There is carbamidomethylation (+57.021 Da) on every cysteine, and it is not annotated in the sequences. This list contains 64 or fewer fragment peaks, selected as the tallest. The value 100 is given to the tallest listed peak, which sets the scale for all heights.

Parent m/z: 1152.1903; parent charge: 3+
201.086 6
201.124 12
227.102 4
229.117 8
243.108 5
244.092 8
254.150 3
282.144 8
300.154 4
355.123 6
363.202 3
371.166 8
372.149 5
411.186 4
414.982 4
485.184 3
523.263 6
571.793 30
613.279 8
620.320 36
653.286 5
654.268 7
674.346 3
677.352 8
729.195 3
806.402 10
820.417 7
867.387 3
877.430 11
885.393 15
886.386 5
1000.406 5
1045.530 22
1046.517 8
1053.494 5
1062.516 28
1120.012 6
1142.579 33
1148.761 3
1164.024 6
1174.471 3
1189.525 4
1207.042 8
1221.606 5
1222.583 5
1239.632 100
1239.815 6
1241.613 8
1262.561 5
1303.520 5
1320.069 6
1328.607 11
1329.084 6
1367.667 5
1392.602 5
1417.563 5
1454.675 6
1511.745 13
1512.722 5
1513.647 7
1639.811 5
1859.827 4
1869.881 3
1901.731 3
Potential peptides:
1. EVAENQQN(deam)QSSDPEEEKGSQPPPAAESQSSLR, probability 45%
2. EVAENQQNQ(deam)SSDPEEEKGSQPPPAAESQSSLR, probability 30%
3. EVAENQQ(deam)NQSSDPEEEKGSQPPPAAESQSSLR, probability 5%
Positional isomers that this scan does not fully resolve.
Interpreted peaks (first sequence): 201.086 -> AE internal; 201.124 -> a2; 227.102 -> PE internal; 229.117 -> b2; 243.108 -> NQ internal; 244.092 -> EN internal; 282.144 -> b3-H2O; 300.154 -> b3; 363.202 -> PPPA internal; 371.166 -> NQQ internal; 372.149 -> ENQ internal; 411.186 -> b4-H2O; 485.184 -> PEEE internal; 523.263 -> y10²⁺; 571.793 -> y11²⁺; 613.279 -> PEEEK internal; 620.320 -> y12²⁺; 653.286 -> b6-H2O; 654.268 -> b6-NH3; 677.352 -> y6; 806.402 -> y7; 820.417 -> y16²⁺; 877.430 -> y8; 1045.530 -> y10; 1053.494 -> y20-H2O²⁺; 1062.516 -> y20²⁺; 1120.012 -> y21²⁺; 1142.579 -> y11; 1207.042 -> y23²⁺; 1221.606 -> y12-H2O; 1222.583 -> y12-NH3; 1239.632 -> y12; 1262.561 -> y24-NH3²⁺; 1320.069 -> y25-NH3²⁺; 1328.607 -> y25²⁺; 1367.667 -> y13; 1511.745 -> y15; 1639.811 -> y16

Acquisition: The sample was sourced from Homo sapiens. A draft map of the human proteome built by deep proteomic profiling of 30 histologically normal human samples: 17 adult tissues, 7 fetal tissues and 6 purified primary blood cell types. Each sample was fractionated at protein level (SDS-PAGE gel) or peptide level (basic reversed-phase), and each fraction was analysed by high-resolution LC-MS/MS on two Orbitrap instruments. Sample conditions: clinical group: histologically normal; time: adult; material: retina; extract: basic reversed-phase peptide fractionation; method: basic reversed-phase fractionation, LTQ Orbitrap Elite; fraction: 10. The digestion used trypsin. The experiment used HCD for fragmentation.